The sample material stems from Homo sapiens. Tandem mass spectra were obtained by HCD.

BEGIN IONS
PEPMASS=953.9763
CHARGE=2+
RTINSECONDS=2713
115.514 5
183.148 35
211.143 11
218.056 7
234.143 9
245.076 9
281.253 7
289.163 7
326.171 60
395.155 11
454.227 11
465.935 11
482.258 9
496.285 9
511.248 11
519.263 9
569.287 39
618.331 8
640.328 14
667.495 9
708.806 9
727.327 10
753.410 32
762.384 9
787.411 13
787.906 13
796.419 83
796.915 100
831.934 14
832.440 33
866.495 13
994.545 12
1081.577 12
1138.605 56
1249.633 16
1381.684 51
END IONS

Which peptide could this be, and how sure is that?
EDAPLDQGSGAILASTFSK [near certain]

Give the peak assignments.
m/z 796.915: y16++ isotope
m/z 796.419: y16++
m/z 326.171: int(PLD)
m/z 1138.605: y12
m/z 1381.684: y14
m/z 569.287: y5
m/z 183.148: int(PL-CO)
m/z 753.410: y7
m/z 1249.633: y13-NH3
m/z 831.934: y17++
m/z 640.328: y6
m/z 787.906: y16-NH3++
m/z 787.411: y16-H2O++
m/z 866.495: y8
m/z 1081.577: y11
m/z 994.545: y10
m/z 211.143: int(PL)
m/z 454.227: int(PLDQ)
m/z 511.248: int(PLDQG)
m/z 395.155: b4-H2O
m/z 234.143: y2
m/z 482.258: y4
m/z 245.076: b2

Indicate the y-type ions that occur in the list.
y2, y4, y5, y6, y7, y8, y10, y11, y12, y14, y16 and y17.

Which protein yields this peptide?
tRNA (guanine-N(7)-)-methyltransferase non-catalytic subunit WDR4 (WDR4, P57081), residues 53 to 71.

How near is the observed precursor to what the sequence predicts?
The m/z should be 953.9733 in theory, so the error is +3.2 ppm.

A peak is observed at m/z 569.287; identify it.
What appears at m/z 569.287 is y5, namely the last 5 residues (STFSK), charge 1+.